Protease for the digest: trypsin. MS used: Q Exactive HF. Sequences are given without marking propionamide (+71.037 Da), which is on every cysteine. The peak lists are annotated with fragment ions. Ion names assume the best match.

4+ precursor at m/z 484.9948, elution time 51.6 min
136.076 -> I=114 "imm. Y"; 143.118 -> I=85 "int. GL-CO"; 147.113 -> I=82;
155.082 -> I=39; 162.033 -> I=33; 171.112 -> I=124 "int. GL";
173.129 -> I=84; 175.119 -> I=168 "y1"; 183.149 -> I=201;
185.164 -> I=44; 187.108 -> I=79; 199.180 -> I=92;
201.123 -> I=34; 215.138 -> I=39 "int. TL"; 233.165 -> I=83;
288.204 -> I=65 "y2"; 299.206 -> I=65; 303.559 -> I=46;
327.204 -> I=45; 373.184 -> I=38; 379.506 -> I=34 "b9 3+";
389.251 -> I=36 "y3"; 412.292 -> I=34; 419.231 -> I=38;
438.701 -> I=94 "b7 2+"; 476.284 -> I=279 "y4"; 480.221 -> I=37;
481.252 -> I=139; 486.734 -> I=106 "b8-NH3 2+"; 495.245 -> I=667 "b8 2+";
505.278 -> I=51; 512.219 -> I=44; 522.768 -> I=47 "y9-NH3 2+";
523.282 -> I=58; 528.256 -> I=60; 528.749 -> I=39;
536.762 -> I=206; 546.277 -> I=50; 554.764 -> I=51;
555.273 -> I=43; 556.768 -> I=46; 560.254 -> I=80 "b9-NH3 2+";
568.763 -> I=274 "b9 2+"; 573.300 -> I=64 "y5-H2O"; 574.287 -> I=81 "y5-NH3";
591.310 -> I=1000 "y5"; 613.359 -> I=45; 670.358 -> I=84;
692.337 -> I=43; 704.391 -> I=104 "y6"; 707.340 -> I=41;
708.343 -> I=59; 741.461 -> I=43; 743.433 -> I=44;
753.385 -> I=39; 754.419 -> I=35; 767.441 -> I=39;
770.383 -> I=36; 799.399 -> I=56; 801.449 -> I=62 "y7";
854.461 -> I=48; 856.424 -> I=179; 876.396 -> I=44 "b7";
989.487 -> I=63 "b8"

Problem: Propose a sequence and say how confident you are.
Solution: FKHENYGLM(ox)PLN(deam)STLR, 0.99

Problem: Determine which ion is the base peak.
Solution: m/z 591.310, ion y5, the last 5 residues (NSTLR), charge 1+.

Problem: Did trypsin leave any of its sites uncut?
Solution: 1 altogether: after K2.